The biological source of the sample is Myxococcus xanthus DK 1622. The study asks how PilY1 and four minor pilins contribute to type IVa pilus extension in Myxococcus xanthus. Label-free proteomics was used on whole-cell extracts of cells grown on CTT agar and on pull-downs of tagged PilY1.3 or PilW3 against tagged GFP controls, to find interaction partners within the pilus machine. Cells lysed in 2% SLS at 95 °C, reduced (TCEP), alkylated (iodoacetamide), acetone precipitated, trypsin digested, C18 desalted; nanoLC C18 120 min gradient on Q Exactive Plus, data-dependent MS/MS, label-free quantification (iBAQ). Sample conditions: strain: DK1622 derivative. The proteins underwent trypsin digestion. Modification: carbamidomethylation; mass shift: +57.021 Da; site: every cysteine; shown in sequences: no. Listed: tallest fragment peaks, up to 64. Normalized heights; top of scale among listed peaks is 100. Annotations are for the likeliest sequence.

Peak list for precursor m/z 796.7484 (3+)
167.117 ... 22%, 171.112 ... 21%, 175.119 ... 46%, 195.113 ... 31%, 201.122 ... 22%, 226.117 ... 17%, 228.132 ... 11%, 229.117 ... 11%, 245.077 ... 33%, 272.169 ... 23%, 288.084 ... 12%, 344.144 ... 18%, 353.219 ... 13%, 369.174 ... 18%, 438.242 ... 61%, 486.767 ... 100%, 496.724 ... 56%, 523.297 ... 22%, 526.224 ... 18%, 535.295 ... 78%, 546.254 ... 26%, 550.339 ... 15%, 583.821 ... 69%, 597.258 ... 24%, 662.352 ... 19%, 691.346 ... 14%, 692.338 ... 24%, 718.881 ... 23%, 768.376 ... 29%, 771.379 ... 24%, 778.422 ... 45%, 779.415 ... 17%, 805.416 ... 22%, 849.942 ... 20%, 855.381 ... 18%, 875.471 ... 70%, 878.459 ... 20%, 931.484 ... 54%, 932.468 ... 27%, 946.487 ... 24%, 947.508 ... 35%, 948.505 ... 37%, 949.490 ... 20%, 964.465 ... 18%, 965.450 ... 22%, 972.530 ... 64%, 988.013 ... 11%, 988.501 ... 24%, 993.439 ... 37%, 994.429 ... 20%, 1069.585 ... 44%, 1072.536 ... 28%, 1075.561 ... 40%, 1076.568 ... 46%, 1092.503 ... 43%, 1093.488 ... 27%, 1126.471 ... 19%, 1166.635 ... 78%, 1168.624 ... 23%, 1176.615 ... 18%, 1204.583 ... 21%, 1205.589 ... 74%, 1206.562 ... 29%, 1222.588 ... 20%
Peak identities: 175.119 y1, 523.297 y5, 778.422 y8, 875.471 y9, 438.242 y9^2, 972.530 y10, 486.767 y10^2, 1069.585 y11, 535.295 y11^2, 1166.635 y12, 583.821 y12^2, 226.117 b2, 526.224 b5-NH3, 855.381 b9-H2O, 993.439 b10-NH3, 496.724 b10-H2O^2, 1092.503 b11-NH3, 546.254 b11-H2O^2, 1204.583 b12-H2O, 1205.589 b12-NH3, 167.117 internal PP-CO, 195.113 internal PP
Candidate sequences:
  QPGPYAGMAHVLPPPPPGTPPPGR, probability 90%
Modified residues: none; Elemental formula: C110H166N30O28S; Theoretical neutral mass: 2387.2209 Da; Bond coverage: 8 of 23; From protein: TPR domain protein (MXAN_6052, Q1CZI6); Position in protein: 454-477; Organism: Myxococcus xanthus; Order taken from the database: Q1-P2, G3-L12, P17-T19, P20-G23